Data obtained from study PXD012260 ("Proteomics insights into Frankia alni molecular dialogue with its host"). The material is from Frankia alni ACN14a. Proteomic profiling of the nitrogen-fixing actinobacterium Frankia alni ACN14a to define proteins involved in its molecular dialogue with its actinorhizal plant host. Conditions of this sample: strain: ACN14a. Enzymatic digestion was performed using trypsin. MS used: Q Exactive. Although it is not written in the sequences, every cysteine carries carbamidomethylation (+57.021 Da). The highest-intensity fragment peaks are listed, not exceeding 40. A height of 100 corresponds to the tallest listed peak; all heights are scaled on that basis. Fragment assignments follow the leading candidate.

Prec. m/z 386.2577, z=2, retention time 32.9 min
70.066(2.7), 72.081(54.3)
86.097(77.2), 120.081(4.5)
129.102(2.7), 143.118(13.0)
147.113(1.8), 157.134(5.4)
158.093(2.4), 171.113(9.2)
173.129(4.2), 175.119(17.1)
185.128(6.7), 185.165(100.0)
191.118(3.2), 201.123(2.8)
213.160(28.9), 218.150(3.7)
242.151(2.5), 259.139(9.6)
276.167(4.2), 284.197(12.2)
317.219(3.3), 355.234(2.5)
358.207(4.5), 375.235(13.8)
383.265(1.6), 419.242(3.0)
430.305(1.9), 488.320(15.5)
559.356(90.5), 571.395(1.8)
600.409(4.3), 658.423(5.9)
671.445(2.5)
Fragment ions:
175.119,y1 +R
276.167,y2 +T
375.235,y3 +V
488.320,y4 +L
559.356,y5 +A
658.423,y6 +V
213.160,b2 +LV
284.197,b3 +A
158.093,y1-NH3
259.139,y2-NH3
358.207,y3-NH3
185.165,a2
157.134,int(AL-CO)
173.129,int(VT-CO)
185.128,int(AL)
201.123,int(VT)
383.265,int(VALV)
72.081,imm V
86.097,imm L/I
Hits:
  LVALVTR (confidence 99%)
Mods: none
Calculated monoisotopic mass: 770.5014 Da
Explained intensity: 88%
Bonds covered: 6 of 6
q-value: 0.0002
Stretches of unproven order: none
Apparently also in the isolation window: VAGLLVAK (2+), giving y1 147.113, b2 171.113, y2 218.150, y3 317.219, y4 430.305, y6 600.409, y7 671.445